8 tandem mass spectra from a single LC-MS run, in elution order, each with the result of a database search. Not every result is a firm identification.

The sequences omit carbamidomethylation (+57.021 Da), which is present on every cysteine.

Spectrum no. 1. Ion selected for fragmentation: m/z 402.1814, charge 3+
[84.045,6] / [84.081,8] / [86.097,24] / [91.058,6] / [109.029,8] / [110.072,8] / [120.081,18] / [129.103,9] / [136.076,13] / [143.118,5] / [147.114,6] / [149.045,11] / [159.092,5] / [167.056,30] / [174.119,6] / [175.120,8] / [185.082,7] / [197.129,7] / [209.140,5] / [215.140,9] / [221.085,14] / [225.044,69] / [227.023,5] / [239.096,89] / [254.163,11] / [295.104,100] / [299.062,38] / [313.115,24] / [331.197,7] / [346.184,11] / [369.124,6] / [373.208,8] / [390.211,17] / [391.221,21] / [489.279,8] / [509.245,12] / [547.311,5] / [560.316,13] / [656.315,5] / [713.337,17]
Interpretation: no peptide assigned
Some peaks fit a peptide that may have been co-isolated: RPHVGFYGNR (3+), giving 175.120 y1; 254.163 b2; 346.184 y3; 391.221 b3; 509.245 y4; 547.311 b5; 656.315 y5; 713.337 y6

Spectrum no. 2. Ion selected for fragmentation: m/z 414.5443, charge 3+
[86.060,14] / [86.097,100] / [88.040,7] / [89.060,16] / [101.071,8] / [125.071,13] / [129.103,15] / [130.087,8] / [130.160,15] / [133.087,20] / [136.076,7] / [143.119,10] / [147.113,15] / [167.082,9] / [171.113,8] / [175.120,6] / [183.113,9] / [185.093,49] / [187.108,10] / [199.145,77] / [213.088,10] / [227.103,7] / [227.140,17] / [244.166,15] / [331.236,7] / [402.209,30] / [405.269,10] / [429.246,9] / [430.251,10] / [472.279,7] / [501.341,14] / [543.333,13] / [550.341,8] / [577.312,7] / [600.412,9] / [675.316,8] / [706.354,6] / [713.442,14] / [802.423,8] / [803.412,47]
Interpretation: no confident match

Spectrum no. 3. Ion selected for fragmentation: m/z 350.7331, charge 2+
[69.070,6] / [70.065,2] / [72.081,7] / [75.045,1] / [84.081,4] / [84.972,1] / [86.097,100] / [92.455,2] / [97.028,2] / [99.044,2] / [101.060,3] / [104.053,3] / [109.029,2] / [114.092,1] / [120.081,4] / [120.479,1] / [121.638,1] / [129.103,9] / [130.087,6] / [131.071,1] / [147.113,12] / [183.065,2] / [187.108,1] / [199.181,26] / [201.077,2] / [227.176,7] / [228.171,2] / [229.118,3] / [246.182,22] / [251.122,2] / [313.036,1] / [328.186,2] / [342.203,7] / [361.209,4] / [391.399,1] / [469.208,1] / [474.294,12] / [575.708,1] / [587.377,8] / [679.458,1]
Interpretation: not identified

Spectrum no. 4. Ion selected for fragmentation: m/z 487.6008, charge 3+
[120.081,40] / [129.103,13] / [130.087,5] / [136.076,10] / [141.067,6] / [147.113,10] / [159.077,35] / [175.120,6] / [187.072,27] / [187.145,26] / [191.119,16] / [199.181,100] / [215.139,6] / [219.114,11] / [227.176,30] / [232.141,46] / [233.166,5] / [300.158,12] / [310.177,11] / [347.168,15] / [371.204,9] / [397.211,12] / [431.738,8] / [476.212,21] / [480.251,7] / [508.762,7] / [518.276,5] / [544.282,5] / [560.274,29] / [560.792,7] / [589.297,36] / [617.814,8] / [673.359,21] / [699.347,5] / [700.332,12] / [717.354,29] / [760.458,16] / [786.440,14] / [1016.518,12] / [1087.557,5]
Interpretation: no confident match

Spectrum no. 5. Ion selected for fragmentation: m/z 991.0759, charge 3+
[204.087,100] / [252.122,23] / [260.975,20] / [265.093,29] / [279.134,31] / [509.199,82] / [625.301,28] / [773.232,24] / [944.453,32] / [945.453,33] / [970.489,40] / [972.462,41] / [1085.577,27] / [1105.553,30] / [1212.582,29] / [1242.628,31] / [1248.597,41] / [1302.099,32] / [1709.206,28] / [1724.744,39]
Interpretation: no peptide assigned

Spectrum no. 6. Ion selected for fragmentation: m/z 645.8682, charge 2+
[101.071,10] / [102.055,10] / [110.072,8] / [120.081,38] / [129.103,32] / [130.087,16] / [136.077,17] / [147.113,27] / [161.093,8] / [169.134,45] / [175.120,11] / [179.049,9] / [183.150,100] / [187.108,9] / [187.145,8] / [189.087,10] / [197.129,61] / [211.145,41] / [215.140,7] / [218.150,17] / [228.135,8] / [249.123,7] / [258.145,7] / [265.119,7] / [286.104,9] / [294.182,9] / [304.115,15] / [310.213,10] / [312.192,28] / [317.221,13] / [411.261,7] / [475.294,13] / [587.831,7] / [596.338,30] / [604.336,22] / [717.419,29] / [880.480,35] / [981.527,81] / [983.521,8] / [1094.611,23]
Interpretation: no peptide assigned

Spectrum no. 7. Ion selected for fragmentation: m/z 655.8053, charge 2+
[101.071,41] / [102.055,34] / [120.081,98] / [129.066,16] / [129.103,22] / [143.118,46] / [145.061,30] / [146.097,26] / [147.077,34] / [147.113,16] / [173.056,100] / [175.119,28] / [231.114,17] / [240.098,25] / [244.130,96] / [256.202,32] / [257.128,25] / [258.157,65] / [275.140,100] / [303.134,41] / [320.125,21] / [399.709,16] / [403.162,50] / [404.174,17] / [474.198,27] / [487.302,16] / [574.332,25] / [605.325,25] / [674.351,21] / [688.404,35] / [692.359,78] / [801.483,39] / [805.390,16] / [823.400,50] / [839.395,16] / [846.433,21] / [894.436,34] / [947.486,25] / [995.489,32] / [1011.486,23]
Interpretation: no reliable match

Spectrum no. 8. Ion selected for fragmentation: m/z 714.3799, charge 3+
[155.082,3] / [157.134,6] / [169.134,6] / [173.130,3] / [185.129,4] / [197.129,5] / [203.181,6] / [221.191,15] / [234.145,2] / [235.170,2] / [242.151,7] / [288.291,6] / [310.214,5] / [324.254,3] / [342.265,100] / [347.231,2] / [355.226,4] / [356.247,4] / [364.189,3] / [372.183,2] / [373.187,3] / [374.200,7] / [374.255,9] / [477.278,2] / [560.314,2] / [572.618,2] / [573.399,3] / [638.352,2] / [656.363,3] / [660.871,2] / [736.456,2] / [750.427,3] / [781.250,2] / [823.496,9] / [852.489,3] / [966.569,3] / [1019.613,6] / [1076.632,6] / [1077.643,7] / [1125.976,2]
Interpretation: no peptide assigned
Some peaks fit a peptide that may have been co-isolated: ALGVDTVPVLVGPVSYLLLSK (3+), giving 185.129 b2; 234.145 y2; 242.151 b3; 347.231 y3; 573.399 y5; 656.363 b7; 736.456 y6; 823.496 y7; 1019.613 y9; 1076.632 y10

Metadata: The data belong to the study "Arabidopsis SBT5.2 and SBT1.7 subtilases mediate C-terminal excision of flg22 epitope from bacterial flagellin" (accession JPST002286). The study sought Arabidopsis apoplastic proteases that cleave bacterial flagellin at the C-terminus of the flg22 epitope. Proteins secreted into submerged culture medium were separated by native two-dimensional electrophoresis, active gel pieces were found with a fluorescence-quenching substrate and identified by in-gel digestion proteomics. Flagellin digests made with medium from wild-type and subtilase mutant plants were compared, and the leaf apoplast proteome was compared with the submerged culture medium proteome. Recorded for this sample: organism: Arabidopsis thaliana; strain: Columbia; material: submerged culture medium; genotype: wild type; medium: B5 liquid medium with 1% sucrose; extract: Lys-C/trypsin digest. The peptides come from proteins digested with trypsin. Instrument: Q Exactive, HCD.